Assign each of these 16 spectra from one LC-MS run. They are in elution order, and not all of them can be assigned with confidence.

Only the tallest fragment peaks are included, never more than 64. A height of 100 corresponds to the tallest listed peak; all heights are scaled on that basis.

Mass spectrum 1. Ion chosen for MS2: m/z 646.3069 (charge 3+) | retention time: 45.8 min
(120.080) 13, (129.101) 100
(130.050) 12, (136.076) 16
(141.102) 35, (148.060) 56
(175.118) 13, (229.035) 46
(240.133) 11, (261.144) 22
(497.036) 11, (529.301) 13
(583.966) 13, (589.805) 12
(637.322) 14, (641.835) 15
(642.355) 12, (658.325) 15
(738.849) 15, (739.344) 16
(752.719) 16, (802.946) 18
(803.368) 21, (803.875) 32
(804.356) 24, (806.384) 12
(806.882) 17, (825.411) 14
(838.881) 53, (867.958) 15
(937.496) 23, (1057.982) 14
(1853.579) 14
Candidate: KTLE[+57.0215]IEAC[+57.0215]RGM[+15.9949]NEALE (long shot, 30%); else none of these (likely, 70%)
Measured neutral mass: 1935.899 Da
Marked peaks:
y1-H2O+ 130.050
y1+ 148.060
y2+ 261.144
b4+ 529.301
b12++ 738.849
b13++ 803.368
b13++ isotope 803.875
b14++ 838.881

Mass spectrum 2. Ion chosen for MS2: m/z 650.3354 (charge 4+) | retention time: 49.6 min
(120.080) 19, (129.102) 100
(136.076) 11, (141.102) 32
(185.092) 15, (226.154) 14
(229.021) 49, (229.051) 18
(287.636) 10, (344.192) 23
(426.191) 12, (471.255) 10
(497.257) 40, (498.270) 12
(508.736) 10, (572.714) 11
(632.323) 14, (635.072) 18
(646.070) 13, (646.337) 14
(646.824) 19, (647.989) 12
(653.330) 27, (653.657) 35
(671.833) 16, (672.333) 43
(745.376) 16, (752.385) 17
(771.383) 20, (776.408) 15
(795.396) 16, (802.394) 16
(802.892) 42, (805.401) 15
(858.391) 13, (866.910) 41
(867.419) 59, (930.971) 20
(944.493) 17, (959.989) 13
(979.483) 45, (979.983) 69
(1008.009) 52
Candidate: KSAPSIPK[+57.0215]ENFSC[+57.0215]LTRLDHNRA (long shot, 15%); else K[+57.0215]SAPSIPKENFSC[+57.0215]LTRLDHNRA (long shot, 5%); else [+57.0215]-KSAPSIPKENFSC[+57.0215]LTRLDHNRA (long shot, 5%); else none of these (likely, 75%)
Measured neutral mass: 2597.312 Da
Marked peaks (best match):
imm. F 120.080
b5+ 471.255
y4+ 497.257
b9++ 498.270
precursor-NH3++++ 646.070
y11++ 671.833
y16+++ 672.333
y12++ 745.376
y19+++ 771.383
y13++ 802.394
y14-NH3++ 858.391
y14++ 866.910
y16++ 1008.009

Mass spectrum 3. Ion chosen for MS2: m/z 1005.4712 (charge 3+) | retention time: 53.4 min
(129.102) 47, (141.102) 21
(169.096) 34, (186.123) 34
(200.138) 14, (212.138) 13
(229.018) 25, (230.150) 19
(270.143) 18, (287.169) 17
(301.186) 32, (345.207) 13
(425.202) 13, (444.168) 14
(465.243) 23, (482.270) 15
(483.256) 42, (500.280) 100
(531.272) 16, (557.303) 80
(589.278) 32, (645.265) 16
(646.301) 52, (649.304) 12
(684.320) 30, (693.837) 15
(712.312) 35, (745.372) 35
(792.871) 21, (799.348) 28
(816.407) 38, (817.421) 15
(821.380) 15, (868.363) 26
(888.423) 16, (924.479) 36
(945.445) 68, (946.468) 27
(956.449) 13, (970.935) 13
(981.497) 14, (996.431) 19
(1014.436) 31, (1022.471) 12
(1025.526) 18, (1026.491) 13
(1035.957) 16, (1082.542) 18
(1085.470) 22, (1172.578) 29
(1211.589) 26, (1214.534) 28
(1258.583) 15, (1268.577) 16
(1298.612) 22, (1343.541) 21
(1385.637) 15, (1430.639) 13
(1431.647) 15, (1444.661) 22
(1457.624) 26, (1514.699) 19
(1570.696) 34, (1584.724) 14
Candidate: KATAQPPTETGESSQAEENIEAVDE[+57.0215]TKP (long shot, 35%); else KATAQPPTETGESSQAEENIEAVDETK[+57.0215]P (long shot, 30%); else none of these (long shot, 35%)
Measured neutral mass: 3013.392 Da
Marked peaks (best match):
b2+ 200.138
TK-H2O internal 212.138
TK internal 230.150
b3+ 301.186
y3+ 345.207
PPTE internal 425.202
AEEN internal 444.168
b5-H2O+ 482.270
b5-NH3+ 483.256
b5+ 500.280
y4+ 531.272
y5+ 646.301
b14-H2O++ 684.320
y6+ 745.372
b16++ 792.871
y7+ 816.407
b9+ 924.479
y8+ 945.445
b10+ 1025.526
b20-H2O++ 1026.491
b11+ 1082.542
y10+ 1172.578
b12+ 1211.589
b13+ 1298.612
b14+ 1385.637
y12+ 1430.639
y12+ isotope 1431.647
b16+ 1584.724

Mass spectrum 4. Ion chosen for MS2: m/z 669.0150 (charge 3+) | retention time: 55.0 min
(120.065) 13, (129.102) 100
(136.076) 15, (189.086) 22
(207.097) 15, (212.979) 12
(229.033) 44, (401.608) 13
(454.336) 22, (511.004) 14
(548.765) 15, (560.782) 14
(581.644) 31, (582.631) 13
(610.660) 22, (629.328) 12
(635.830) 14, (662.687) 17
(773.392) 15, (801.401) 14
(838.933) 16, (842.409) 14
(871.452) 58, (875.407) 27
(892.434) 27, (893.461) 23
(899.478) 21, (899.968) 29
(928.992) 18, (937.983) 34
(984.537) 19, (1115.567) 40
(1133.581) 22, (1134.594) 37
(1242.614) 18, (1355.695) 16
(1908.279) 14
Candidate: KISELEGNLQTLRNSNST picked at isotope +1 (very likely, 90%)
Explained intensity: 38% | Protein: Neurabin-2 (PPP1R9B, Q96SB3) | Measured neutral mass: 2004.023 Da (M+1 peak)
Marked peaks:
y1+ 120.065
y2-H2O+ 189.086
y2+ 207.097
precursor-H2O+++ 662.687
y7-H2O+ 773.392
b8+ 871.452
y8-NH3+ 875.407
y8+ 892.434
b16++ 899.478
b9+ 984.537
y10-H2O+ 1115.567
y10+ 1133.581
y10+ isotope 1134.594

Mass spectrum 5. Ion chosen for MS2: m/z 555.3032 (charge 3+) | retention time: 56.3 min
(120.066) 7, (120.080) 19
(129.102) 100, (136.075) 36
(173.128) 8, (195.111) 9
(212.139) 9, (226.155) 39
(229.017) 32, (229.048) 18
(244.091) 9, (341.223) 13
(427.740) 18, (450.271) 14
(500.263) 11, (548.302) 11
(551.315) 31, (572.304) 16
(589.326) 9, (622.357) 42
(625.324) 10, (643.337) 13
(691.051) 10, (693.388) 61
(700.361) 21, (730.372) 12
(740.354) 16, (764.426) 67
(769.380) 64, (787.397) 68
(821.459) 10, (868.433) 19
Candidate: KTVE[+57.0215]GAGSIAAATGFVK (toss-up, 50%); else [+57.0215]-KTVEGAGSIAAATGFVK (long shot, 15%); else none of these (long shot, 35%)
Measured neutral mass: 1662.888 Da
Marked peaks (best match):
imm. F 120.080
y1-H2O+ 129.102
b2-H2O+ 212.139
E[+57.0215]G internal 244.091
y4+ 450.271
b12-H2O++ 548.302
y5+ 551.315
b5+ 572.304
y6+ 622.357
b6-H2O+ 625.324
b6+ 643.337
y7+ 693.388
b7+ 700.361
y8+ 764.426
b8-H2O+ 769.380
b8+ 787.397

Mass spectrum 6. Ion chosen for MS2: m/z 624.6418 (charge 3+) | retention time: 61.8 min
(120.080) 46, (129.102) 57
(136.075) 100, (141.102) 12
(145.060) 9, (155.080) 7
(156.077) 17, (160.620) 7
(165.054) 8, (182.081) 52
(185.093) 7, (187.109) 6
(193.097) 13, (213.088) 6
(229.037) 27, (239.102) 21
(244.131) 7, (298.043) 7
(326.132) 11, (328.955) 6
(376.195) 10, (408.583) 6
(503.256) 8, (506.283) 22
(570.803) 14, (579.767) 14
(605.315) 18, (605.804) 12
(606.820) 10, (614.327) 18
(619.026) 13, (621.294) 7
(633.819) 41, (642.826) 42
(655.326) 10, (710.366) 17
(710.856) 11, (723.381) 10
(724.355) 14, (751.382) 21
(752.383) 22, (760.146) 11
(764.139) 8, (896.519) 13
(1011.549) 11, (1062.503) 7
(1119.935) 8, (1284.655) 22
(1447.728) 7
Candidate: KAGRVD[+57.0215]LVDESGYVSGY (long shot, 35%); else GKAGRVDLVDESGYVSGY (long shot, 25%); else none of these (toss-up, 40%)
Measured neutral mass: 1870.904 Da
Marked peaks (best match):
b3-H2O++ 120.080
imm. Y 136.075
SG internal 145.060
y1+ 182.081
VS internal 187.109
y2+ 239.102
VSG internal 244.131
y3+ 326.132
b9++ 506.283
b10++ 570.803
b11-H2O++ 605.315
b11-NH3++ 605.804
b11++ 614.327
b12-H2O++ 633.819
b12++ 642.826
b13++ 724.355
b8+ 896.519
b9+ 1011.549
b12+ 1284.655
b13+ 1447.728

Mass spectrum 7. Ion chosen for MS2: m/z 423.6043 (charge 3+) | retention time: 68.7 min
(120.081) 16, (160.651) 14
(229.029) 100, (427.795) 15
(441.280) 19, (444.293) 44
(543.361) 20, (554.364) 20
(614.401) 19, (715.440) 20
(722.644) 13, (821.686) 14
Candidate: KGAALITAVGVRL (very likely, 90%)
Error: -5.1 ppm | Explained intensity: 51% | Protein: Hexokinase-1 (HK1, P19367) | Measured neutral mass: 1267.791 Da | Termini: one end was not made by the enzyme
Marked peaks:
b3-H2O++ 120.081
b5+ 441.280
y4+ 444.293
y5+ 543.361
b6+ 554.364
y6+ 614.401
y7+ 715.440

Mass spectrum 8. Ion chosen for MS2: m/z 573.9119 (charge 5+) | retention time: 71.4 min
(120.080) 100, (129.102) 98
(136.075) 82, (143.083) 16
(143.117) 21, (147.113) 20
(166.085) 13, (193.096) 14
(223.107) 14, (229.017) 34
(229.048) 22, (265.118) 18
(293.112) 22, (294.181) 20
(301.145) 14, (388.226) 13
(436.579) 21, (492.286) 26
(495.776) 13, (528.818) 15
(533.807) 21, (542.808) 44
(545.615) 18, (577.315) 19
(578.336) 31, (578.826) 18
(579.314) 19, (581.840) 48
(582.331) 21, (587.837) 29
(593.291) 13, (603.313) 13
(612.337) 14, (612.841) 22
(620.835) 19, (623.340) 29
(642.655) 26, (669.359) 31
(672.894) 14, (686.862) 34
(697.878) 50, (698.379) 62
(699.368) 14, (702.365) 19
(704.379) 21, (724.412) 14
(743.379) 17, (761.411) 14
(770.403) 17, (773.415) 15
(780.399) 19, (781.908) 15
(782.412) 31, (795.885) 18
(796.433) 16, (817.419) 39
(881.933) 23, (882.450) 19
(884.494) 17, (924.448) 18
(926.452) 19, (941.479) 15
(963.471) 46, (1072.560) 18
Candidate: KDGRISVAGVTSSNVGYLAH[+57.0215]AIHQVTK (long shot, 20%); else KDGRISVAGVTSSNVGYLAHAIH[+57.0215]QVTK (long shot, 20%); else none of these (toss-up, 60%)
Measured neutral mass: 2864.523 Da
Marked peaks (best match):
y1-H2O+ 129.102
imm. Y 136.075
y1+ 147.113
b10++ 492.286
y8++ 495.776
b11-H2O++ 533.807
b11++ 542.808
b12-H2O++ 577.315
y10-H2O++ 578.826
y10++ 587.837
b13-H2O++ 620.835
b14++ 686.862
y12++ 697.878
y12++ isotope 698.379
b9+ 884.494

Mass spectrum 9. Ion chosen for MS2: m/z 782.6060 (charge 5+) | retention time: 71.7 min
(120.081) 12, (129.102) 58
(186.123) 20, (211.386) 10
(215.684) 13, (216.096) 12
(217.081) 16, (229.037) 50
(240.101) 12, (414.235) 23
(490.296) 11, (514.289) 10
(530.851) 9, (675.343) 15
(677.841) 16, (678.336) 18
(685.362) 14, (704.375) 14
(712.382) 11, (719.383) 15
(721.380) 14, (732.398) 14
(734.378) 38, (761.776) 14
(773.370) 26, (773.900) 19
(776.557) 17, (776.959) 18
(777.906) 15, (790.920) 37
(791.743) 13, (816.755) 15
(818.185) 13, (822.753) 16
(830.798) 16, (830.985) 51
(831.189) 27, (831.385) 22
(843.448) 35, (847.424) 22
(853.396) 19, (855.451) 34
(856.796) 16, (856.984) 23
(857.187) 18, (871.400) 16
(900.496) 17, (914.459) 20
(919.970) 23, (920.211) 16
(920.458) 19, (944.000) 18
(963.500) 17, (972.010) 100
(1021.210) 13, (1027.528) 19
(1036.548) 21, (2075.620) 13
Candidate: KLD[+57.0215]PAQSASRENLLEEQGSIALRQEQIDNQTRIT (long shot, 15%); else K[+57.0215]LDPAQSASRENLLEEQGSIALRQEQIDNQTRIT (long shot, 10%); else [+57.0215]-KLDPAQSASRENLLEEQGSIALRQEQIDNQTRIT (long shot, 10%); else none of these (likely, 65%)
Measured neutral mass: 3907.994 Da
Marked peaks (best match):
y3-H2O++ 186.123
b3+ 414.235
y4+ 490.296
b18+++ 675.343
b12++ 677.841
y6+ 732.398
b13++ 734.378
b14++ 790.920
y14++ 843.448
y7+ 847.424
b15++ 855.451
b16++ 919.970
y17-NH3++ 963.500
y17++ 972.010
y18-NH3++ 1027.528

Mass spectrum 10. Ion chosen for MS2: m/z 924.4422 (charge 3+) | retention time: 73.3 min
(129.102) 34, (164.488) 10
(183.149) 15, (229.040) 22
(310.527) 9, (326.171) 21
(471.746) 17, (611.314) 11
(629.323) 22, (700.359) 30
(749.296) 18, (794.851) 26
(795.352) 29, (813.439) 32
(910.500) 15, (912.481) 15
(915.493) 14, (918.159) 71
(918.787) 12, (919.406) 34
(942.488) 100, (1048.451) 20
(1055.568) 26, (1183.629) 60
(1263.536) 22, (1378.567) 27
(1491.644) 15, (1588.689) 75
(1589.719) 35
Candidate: KTQDGVALEIQPLN[+0.9840]SQEGIDNEEKD (very likely, 95%)
Error: -3.5 ppm | Explained intensity: 71% | Protein: Plasma membrane calcium-transporting ATPase 4 (ATP2B4, P23634) | Measured neutral mass: 2770.305 Da
Marked peaks:
PLN[+0.9840] internal 326.171
b9++ 471.746
b6-H2O+ 611.314
b6+ 629.323
b7+ 700.359
y6+ 749.296
y14++ 794.851
y14++ isotope 795.352
b8+ 813.439
precursor-NH3+++ 918.787
y8+ 919.406
b9+ 942.488
y9+ 1048.451
b10+ 1055.568
b11+ 1183.629
y11+ 1263.536
y12+ 1378.567
y13+ 1491.644
y14+ 1588.689

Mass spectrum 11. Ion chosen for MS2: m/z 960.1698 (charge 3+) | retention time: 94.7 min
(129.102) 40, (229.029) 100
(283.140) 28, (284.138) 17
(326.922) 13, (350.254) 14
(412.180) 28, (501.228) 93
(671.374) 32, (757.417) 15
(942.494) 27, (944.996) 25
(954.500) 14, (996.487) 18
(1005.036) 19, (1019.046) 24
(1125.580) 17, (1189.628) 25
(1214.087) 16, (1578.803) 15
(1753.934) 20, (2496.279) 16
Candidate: KSVQIDPSEQKTLAN[+0.9840]LPWIVEPGQEA (toss-up, 45%); else KSVQIDPSEQ[+0.9840]KTLANLPWIVEPGQEA (long shot, 10%); else KSVQIDPSEQKTLANLPWIVEPGQEA picked at isotope +1 (long shot, 5%); else none of these (toss-up, 40%)
Measured neutral mass: 2877.488 Da
Marked peaks (best match):
PGQ internal 283.140
EPGQ internal 412.180
y5+ 501.228
b6+ 671.374
precursor-NH3+++ 954.500
b18++ 1019.046
y10+ 1125.580
b21++ 1189.628
b16+ 1753.934

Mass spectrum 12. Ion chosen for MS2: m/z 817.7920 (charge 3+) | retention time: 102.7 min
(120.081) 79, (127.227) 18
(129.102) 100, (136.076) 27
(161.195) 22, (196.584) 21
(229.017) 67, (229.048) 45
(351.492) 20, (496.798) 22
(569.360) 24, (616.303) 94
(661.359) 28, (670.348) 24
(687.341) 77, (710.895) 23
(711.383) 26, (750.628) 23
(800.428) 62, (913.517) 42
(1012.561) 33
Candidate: KIVVEPPDAAAFTVVLLAPSRQE picked at isotope +1 (very likely, 90%)
Explained intensity: 56% | Protein: Ras-specific guanine nucleotide-releasing factor 2 (RASGRF2, O14827) | Measured neutral mass: 2450.354 Da (M+1 peak)
Marked peaks:
imm. F 120.081
b5+ 569.360
y5+ 616.303
b13-H2O++ 661.359
y6+ 687.341
b14-H2O++ 710.895
b14-NH3++ 711.383
y7+ 800.428
y8+ 913.517
y9+ 1012.561

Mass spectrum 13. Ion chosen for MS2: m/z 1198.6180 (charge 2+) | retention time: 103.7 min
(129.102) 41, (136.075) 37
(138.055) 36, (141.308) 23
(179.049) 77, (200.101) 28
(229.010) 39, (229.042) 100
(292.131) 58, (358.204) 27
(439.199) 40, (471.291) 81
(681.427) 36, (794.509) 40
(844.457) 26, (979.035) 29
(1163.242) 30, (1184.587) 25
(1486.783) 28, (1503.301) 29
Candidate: KTQIPILTYQGGSVEAAQAFLC[+57.0215] picked at isotope +1 (very likely, 90%)
Explained intensity: 51% | Protein: D-glutamate cyclase, mitochondrial (DGLUCY, Q7Z3D6) | Measured neutral mass: 2395.221 Da (M+1 peak)
Marked peaks:
imm. Y 136.075
y1+ 179.049
AQ internal 200.101
y2+ 292.131
b3+ 358.204
y3+ 439.199
b4+ 471.291
b6+ 681.427
b7+ 794.509

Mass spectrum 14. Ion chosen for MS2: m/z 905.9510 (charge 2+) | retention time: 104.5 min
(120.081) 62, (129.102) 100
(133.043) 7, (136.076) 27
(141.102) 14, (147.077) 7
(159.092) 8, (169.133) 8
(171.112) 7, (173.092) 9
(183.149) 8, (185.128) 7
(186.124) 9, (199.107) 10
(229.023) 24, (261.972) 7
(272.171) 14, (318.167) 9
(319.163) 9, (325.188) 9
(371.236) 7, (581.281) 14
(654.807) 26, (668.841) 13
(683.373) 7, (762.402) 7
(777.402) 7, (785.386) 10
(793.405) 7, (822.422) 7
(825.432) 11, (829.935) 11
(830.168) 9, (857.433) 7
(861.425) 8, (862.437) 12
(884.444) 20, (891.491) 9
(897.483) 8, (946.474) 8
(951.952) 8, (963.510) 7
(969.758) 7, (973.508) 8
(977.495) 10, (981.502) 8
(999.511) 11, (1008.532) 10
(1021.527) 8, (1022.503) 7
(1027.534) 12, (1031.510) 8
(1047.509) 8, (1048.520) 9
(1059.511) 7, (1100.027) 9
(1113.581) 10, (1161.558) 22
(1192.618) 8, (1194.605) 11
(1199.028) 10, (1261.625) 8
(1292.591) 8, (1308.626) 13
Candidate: [+57.0215]-KDINQEVYNFLATAGA (long shot, 35%); else KD[+57.0215]INQEVYNFLATAGA (long shot, 15%); else K[+57.0215]DINQEVYNFLATAGA (long shot, 10%); else KDINQE[+57.0215]VYNFLATAGA (long shot, 10%); else none of these (long shot, 30%)
Measured neutral mass: 1809.887 Da
Marked peaks (best match):
imm. F 120.081
imm. Y 136.076
y2+ 147.077
b1+ 186.124
y4+ 319.163
b9++ 581.281
b10++ 654.807
b6+ 785.386
b15++ 861.425
b7+ 884.444
y10-H2O+ 1008.532
b8+ 1047.509
b8+ isotope 1048.520
b9+ 1161.558
b10+ 1308.626

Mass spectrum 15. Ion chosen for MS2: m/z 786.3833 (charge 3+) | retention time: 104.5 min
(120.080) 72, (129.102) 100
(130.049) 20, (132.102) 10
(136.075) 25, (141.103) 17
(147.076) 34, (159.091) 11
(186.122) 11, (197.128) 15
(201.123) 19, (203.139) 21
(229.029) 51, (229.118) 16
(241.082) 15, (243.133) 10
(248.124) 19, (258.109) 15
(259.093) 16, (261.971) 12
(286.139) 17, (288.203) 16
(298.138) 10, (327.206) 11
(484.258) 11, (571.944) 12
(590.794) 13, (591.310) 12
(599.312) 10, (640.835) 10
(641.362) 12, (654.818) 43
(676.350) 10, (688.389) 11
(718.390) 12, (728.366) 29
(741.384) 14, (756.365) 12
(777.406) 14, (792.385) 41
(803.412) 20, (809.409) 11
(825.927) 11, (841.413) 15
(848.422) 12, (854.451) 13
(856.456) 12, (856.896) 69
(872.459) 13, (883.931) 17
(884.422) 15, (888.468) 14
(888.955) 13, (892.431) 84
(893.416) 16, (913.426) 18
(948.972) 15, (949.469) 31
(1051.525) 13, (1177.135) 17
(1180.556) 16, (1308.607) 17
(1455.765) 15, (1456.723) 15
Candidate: GKSC[+57.0215]RTITFEQFQEALEELA (very likely, 85%); else none of these (long shot, 15%)
Error: -3.7 ppm | Explained intensity: 40% | Measured neutral mass: 2356.128 Da
Marked peaks:
imm. F 120.080
b2+ 186.122
y2+ 203.139
b5-H2O++ 286.139
b10++ 590.794
b11++ 654.818
b12++ 728.366
y7-H2O+ 756.365
b13++ 792.385
b7+ 803.412
b14++ 856.896
y8-H2O+ 884.422
b15++ 892.431
b16++ 948.972
b16++ isotope 949.469
b9+ 1051.525
b10+ 1180.556

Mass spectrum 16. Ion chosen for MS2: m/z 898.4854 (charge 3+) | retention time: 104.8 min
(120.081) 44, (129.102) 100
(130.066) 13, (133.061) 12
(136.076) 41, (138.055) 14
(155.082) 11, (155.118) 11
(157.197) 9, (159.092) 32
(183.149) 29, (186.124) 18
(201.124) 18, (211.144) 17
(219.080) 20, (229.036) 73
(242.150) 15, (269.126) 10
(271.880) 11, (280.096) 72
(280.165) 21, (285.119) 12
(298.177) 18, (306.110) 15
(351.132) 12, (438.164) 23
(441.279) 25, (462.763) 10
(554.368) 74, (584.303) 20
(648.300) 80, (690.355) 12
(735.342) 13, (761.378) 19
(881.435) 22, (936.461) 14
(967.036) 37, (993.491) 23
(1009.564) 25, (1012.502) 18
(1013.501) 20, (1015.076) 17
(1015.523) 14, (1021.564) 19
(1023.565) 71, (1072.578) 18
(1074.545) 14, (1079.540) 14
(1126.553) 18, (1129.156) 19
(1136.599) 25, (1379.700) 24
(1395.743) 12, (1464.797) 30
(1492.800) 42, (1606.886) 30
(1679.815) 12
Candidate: KAAAVLPVLDLAQRQN[+0.9840]GWLPISAM[+15.9949]N (very likely, 85%); else none of these (long shot, 15%)
Error: -1.0 ppm | Explained intensity: 40% | Protein: NADH dehydrogenase [ubiquinone] flavoprotein 2, mitochondrial (NDUFV2, P19404) | Measured neutral mass: 2692.434 Da
Marked peaks:
y1+ 133.061
imm. W 159.092
AAV internal 242.150
y2+ 280.096
PIS-H2O internal 280.165
PIS internal 298.177
SAM[+15.9949] internal 306.110
y3+ 351.132
y4+ 438.164
b5+ 441.279
b6+ 554.368
y6-CH4SO+ 584.303
y6+ 648.300
y7+ 761.378
b18++ 967.036
y18-NH3++ 1013.501
b19-NH3++ 1015.076
b19++ 1023.565

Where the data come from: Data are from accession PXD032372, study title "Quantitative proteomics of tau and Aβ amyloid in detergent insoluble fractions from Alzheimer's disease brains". Biological source: Homo sapiens. Conditions of this sample: material: frontal cortex; clinical group: Alzheimer's disease. Peptides were generated by digestion with Lys-N. The measurements used Orbitrap Eclipse as the mass spectrometer and HCD for fragmentation.